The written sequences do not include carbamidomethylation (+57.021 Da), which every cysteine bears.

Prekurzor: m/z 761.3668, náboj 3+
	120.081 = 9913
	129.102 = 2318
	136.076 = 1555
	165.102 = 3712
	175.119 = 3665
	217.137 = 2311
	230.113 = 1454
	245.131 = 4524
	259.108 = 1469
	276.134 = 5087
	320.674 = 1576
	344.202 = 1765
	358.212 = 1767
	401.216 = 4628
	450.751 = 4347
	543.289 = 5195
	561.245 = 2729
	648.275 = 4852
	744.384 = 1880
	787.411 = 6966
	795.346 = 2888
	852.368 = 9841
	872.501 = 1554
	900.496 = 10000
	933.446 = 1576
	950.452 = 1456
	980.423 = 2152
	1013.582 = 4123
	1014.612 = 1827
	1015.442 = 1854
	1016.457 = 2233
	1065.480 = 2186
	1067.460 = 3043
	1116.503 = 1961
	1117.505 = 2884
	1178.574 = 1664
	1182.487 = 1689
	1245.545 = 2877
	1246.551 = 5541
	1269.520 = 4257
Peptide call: GRSEIPFLISDSQGFSCPER, 0.99
Elemental formula: C98H152N28O33S
Monoisotopic mass: 2281.0797 Da
Precursor error: -0.5 ppm
Explained intensity: 67%
Protein match: Desmoglein-2 (Dsg2, O55111)
Protein's organism: Mus musculus
Measured neutral mass: 2281.079 Da
What each peak is: 900.496 [b8]; 120.081 [immonium F]; 852.368 [y7]; 787.411 [b7]; 543.289 [b5]; 648.275 [y5]; 401.216 [y3]; 245.131 [int. PF]; 450.751 [b8++]; 1269.520 [y11]; 1013.582 [b9]; 175.119 [y1]; 1067.460 [y9]; 795.346 [y6]; 561.245 [y4]; 980.423 [y8]; 744.384 [b14++]; 358.212 [int. IPF]; 1182.487 [y10]; 320.674 [b6++]; 872.501 [a8]

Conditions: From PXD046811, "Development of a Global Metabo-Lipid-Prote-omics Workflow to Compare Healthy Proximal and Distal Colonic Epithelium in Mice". Sample origin: Mus musculus. Recorded for this sample: genotype: wild type; health: healthy. Peptides were generated by digestion with trypsin. Tandem mass spectra were obtained on Q Exactive HF-X by means of HCD fragmentation.